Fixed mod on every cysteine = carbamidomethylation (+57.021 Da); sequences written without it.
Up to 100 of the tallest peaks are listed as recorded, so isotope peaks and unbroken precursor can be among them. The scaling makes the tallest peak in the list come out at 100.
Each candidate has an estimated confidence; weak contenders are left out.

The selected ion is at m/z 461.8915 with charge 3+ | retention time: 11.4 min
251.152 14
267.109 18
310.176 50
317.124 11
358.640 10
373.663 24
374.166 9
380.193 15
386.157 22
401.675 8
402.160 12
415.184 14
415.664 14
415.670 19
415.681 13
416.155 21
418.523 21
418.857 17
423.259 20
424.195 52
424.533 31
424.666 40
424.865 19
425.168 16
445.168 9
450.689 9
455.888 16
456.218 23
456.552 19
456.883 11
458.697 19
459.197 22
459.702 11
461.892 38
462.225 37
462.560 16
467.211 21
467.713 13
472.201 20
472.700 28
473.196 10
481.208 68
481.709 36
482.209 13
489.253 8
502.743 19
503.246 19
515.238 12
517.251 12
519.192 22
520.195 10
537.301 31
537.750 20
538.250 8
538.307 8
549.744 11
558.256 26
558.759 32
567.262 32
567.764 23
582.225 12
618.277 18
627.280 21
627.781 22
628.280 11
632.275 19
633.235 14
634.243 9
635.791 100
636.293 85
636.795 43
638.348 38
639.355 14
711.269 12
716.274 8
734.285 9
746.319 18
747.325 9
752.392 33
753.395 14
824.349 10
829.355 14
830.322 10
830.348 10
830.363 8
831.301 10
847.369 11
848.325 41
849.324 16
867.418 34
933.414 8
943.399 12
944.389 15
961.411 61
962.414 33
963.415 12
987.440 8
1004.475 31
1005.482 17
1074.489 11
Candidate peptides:
1. IHEHDNTNLYK, 99%
PTMs: none
Chemical formula: C60H90N18O20
Monoisotopic mass: 1382.6579 Da
Precursor error: -3.8 ppm
Share of listed intensity explained: 77%
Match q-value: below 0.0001
Explained peaks: 251.152 b2, 267.109 internal HE, 310.176 y2, 373.663 b6^2, 374.166 b6^2 13C, 380.193 b3, 415.184 b7-18^2, 415.670 b7-17^2, 415.681 b7-18^2 13C, 423.259 y3, 424.195 y10^3, 424.533 y10^3 13C, 424.865 y10^3 13C2, 445.168 internal DNTN, 455.888 p-18^3, 456.218 p-17^3, 456.552 p-17^3 13C, 456.883 p-17^3 13C2, 461.892 p^3, 462.225 p^3 13C, 462.560 p^3 13C2, 472.201 b8-18^2, 472.700 b8-17^2, 481.208 b8^2, 481.709 b8^2 13C, 482.209 b8^2 13C2, 489.253 a4, 502.743 y8^2, 503.246 y8^2 13C, 517.251 b4, 519.192 internal HEHD, 520.195 internal HEHD 13C, 537.301 y4, 537.750 b9^2, 538.250 b9^2 13C, 538.307 y4 13C, 558.256 y9-18^2, 558.759 y9-18^2 13C, 567.262 y9^2, 567.764 y9^2 13C, 627.280 y10-17^2, 627.781 y10-17^2 13C, 628.280 y10-17^2 13C2, 632.275 b5, 635.791 y10^2, 636.293 y10^2 13C, 636.795 y10^2 13C2, 638.348 y5, 639.355 y5 13C, 746.319 b6, 747.325 b6 13C, 752.392 y6, 753.395 y6 13C, 829.355 b7-18, 830.348 b7-17, 830.363 b7-18 13C, 847.369 b7, 867.418 y7, 933.414 a8, 943.399 b8-18, 944.389 b8-17, 961.411 b8, 962.414 b8 13C, 963.415 b8 13C2, 987.440 y8-17, 1004.475 y8, 1005.482 y8 13C, 1074.489 b9

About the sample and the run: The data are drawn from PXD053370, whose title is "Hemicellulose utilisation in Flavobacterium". The sample comes from Flavobacterium sp. F52. Sample conditions: strain: DSM2064 (UW101); material: whole cells; medium: minimal A medium with xyloglucan. The protease here was trypsin. MS used: Orbitrap Fusion.